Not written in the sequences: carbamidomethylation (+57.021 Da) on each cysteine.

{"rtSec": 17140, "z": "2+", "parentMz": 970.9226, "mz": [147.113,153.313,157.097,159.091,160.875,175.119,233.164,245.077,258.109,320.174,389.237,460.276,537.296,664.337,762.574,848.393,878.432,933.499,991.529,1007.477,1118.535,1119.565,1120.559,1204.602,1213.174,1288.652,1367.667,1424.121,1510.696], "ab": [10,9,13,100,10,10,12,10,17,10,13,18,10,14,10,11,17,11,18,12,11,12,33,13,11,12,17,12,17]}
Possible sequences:
  DEWGSCSDAMSAALALEK - 0.90
Mods: only the fixed ones
Chemical formula: C80H125N21O31S2
Matched intensity: 40%
Bonds covered: 7 of 17
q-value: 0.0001
Residues the ladder does not order: D1-E2, G4-S7, D8-A9, M10-L14, L16-E17
Peaks accounted for: 147.113 = y1, 159.091 = imm. W, 245.077 = b2, 389.237 = y3, 460.276 = y4, 933.499 = y9, 1119.565 = y11, 1510.696 = y15

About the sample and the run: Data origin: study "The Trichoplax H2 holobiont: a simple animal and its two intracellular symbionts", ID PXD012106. Organism: Trichoplax sp. H2. Experimental condition: material: whole animals. Digested with trypsin. Recorded with HCD fragmentation (instrument: Q Exactive).